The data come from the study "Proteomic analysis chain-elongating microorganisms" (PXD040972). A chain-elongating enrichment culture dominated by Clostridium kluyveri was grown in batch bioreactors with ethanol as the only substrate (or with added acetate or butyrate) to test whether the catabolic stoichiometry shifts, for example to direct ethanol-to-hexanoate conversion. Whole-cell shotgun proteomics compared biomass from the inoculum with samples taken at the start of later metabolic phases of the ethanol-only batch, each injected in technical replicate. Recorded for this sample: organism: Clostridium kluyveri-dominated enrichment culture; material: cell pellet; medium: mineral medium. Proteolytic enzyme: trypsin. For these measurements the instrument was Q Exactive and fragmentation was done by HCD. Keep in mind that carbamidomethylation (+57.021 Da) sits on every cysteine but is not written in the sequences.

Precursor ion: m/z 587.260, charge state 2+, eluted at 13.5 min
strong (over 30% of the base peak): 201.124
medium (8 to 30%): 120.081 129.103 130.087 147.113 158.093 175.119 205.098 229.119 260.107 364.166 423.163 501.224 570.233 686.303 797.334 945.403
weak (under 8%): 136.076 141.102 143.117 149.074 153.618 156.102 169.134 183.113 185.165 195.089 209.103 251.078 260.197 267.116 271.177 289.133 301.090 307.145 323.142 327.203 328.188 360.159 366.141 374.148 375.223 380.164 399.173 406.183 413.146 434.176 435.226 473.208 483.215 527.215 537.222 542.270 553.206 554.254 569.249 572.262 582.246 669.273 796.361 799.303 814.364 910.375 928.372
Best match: DIMQNAHGCK
How sure: 0.99
Chemical formula: C46H76N16O16S2
Matched intensity: 57%
Bond coverage: 8 of 9
Order not fixed by the main ion series: D1-I2
Ion assignments: y1 = 147.11 | y2 = 307.15 | y3 = 364.17 | y4 = 501.22 | y5 = 572.26 | y6 = 686.30 | y7 = 814.36 | y8 = 945.40 | y8++ = 473.21 | b2 = 229.12 | b3 = 360.16 | y1-H2O = 129.10 | y1-NH3 = 130.09 | y2-H2O = 289.13 | y4-H2O = 483.22 | y6-NH3 = 669.27 | y7-NH3 = 797.33 | y7-NH3++ = 399.17 | y8-NH3 = 928.37 | a2 = 201.12 | HG internal = 195.09 | AH internal = 209.10 | MQ internal = 260.11 | MQN internal = 374.15